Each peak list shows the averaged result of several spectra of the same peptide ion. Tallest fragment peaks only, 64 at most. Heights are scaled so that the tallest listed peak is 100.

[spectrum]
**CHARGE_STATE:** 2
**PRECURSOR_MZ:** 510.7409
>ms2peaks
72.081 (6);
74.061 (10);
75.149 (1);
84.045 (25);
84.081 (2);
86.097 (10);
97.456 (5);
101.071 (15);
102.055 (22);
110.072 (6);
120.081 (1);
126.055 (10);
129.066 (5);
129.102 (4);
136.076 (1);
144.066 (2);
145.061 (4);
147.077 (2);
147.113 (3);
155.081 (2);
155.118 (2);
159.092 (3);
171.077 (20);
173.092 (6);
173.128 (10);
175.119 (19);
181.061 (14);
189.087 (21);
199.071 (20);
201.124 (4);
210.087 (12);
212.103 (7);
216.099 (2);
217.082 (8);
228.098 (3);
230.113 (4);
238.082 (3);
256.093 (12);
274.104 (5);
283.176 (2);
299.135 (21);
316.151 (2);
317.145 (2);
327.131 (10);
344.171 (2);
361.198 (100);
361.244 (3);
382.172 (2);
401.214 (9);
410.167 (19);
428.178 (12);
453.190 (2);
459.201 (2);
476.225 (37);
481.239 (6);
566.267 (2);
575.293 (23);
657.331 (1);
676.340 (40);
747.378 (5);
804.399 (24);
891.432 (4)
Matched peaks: 175.119: y1 +R, 361.198: y2 +W, 476.225: y3 +D, 575.293: y4 +V, 676.340: y5 +T, 747.378: y6 +A, 804.399: y7 +G, 891.432: y8 +S, 217.082: b2 +ES, 274.104: b3 +G, 344.171: y2-NH3, 459.201: y3-NH3, 199.071: b2-H2O, 256.093: b3-H2O, 327.131: b4-H2O, 428.178: b5-H2O, 102.055: a1, 189.087: a2, 101.071: int. GA-CO, 129.066: int. GA, 145.061: int. SG, 155.081: int. AT-H2O, 173.092: int. AT, 173.128: int. TV-CO, 201.124: int. TV, 212.103: int. GAT-H2O, 216.099: int. SGA, 230.113: int. GAT, 316.151: int. TVD, 317.145: int. SGAT, 72.081: V immonium, 74.061: T immonium, 84.045: E-H2O immonium, 159.092: W immonium
Possible sequences:
1. ESGATVDWR, confident, 99%
Explained intensity: 74%
Source protein: Taurine-binding periplasmic protein (tauA, Q47537)
Location: 48-56
Species: Escherichia coli

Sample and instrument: The origin of the sample is Escherichia coli. Fragmentation used: HCD.